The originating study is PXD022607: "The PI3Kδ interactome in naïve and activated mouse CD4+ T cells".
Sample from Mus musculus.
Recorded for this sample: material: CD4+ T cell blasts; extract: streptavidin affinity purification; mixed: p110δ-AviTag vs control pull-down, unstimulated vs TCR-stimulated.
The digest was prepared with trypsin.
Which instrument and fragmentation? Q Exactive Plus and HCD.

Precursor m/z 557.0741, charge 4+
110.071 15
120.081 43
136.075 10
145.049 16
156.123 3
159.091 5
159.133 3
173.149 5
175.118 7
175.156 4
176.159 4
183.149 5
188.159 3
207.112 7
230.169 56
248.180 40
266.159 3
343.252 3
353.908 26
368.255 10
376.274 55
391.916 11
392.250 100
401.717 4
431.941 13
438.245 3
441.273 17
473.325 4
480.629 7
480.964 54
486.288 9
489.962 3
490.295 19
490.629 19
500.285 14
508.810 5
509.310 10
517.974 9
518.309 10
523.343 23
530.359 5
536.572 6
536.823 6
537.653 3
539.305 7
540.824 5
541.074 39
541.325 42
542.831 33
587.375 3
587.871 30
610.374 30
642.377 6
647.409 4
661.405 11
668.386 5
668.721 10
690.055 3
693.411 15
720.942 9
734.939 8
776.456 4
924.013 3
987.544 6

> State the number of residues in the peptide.
10 residues in total.

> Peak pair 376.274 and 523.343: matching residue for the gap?
The two peaks differ by 147.069; this matches phenylalanine (F), residue mass 147.068.

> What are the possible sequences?
[+229.1629]-K[+229.1629]K[+229.1629]DDFFM[+15.9949]SFK[+229.1629] - almost certain, 99%

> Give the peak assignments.
mz,ion
120.081,imm(F)
230.169,tag ion
353.908,b3 3+
376.274,y1
392.250,b4 3+
441.273,b5 3+
490.295,b6 3+
490.629,b6 3+ M+1
523.343,y2
530.359,b3 2+
539.305,b7 3+
541.074,p-CH4SO 4+
541.325,p-CH4SO 4+ M+1
587.871,b4 2+
610.374,y3
661.405,b5 2+
693.411,y4-CH4SO
734.939,b6 2+
987.544,y6-CH4SO

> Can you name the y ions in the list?
y1, y2 and y3.

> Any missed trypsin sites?
2, C-terminal to K1 and K2.

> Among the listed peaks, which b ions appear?
b3, b4, b5, b6 and b7.